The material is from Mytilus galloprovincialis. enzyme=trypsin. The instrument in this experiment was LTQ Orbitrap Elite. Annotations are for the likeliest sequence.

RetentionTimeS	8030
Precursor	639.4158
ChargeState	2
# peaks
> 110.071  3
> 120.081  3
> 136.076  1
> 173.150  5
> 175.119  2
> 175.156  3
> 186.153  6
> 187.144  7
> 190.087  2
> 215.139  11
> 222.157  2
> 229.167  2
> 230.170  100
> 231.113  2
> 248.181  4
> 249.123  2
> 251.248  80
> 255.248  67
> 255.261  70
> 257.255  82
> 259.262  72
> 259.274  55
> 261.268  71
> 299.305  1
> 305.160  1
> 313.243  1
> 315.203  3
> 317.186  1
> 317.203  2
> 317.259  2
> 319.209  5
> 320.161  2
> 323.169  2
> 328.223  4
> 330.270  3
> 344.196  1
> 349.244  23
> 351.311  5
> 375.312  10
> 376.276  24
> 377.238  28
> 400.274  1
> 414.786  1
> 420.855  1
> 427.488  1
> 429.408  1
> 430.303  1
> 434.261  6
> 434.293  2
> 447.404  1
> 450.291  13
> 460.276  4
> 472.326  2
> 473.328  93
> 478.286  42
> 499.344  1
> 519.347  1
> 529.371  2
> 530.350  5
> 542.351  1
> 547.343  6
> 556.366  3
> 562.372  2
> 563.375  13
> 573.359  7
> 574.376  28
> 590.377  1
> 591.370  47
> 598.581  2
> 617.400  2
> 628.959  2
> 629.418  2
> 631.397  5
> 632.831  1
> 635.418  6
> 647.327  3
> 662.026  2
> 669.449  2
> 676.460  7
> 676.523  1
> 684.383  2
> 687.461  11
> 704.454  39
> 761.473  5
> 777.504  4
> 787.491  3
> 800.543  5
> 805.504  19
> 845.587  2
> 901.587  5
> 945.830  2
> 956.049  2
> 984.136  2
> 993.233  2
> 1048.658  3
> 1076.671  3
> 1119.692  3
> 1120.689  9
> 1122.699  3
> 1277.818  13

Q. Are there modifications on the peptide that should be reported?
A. Yes. What should be reported: a TMT 6/10/11-plex tag on the N-terminus and a TMT 6/10/11-plex tag on K7.

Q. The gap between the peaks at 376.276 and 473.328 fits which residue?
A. They sit 97.052 apart, and that matches proline (P) (residue mass 97.053).

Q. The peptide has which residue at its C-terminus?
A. Residue: lysine (K).

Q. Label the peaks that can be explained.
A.
- y(1) +K(tmt), 376.276
- y(2) +P, 473.328
- y(3) +T, 574.376
- y(4) +L, 687.461
- y(5) +L, 800.543
- y(6) +T, 901.587
- b(1) +(tmt)-F, 377.238
- b(2) +T, 478.286
- b(3) +L, 591.370
- b(4) +L, 704.454
- b(5) +T, 805.504
- y(3)-H2O, 556.366
- y(4)-H2O, 669.449
- b(2)-H2O, 460.276
- b(3)-H2O, 573.359
- b(5)-H2O, 787.491
- a(1), 349.244
- a(2), 450.291
- a(3), 563.375
- a(4), 676.460
- a(5), 777.504
- parent, 1277.818
- int(TLL), 328.223
- imm F, 120.081
- whole tag, 230.170

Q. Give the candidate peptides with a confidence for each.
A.
1. (tmt)-FTLLTPK(tmt) - 99%